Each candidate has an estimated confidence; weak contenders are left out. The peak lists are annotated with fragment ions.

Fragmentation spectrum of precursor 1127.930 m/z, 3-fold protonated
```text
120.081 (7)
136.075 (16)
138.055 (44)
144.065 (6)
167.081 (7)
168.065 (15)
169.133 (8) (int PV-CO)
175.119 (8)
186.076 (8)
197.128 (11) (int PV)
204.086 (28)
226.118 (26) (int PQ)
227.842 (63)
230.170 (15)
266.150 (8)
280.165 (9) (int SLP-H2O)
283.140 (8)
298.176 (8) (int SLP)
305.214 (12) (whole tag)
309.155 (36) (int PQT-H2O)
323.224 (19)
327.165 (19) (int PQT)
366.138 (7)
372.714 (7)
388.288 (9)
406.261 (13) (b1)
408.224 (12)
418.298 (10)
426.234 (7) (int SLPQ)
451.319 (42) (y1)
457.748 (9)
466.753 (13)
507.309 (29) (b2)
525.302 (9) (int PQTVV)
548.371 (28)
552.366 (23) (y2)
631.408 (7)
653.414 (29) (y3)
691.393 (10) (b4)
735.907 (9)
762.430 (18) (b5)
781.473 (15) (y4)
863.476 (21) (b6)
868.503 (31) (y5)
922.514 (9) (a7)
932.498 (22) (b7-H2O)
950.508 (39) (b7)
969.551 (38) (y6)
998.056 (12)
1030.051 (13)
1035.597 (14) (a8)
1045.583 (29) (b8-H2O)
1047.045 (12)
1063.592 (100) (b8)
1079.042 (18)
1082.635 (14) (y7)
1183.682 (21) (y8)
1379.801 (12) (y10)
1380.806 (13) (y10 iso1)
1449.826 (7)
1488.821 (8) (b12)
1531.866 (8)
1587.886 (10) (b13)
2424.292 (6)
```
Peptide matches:
  (+304.21)-TTPSATSLPQTVVM(+15.99)TS(+79.97)PVTLTSQTTK(+304.21) - highly likely
  (+304.21)-TTPSATSLPQTVVM(+15.99)T(+79.97)SPVTLTSQTTK(+304.21) - less likely
Same sequence; the site is what is uncertain.
PTMs: a TMTpro tag on the N-terminus, oxidation on M14, phosphorylation on S16 and a TMTpro tag on K26
Molecular formula: C130[13C]14H248N31[15N]4O52PS
Calculated monoisotopic mass: 3380.7647 Da
Cleavages seen: 18 of 25
Protein match: Cyclic AMP-dependent transcription factor ATF-1 (ATF1, P18846)
Species: Homo sapiens

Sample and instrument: The specimen is from Homo sapiens. Sample details: method: TMTpro 18-plex, Orbitrap HCD MS2. Digestion of the proteins employed trypsin. Method used for fragmentation: HCD.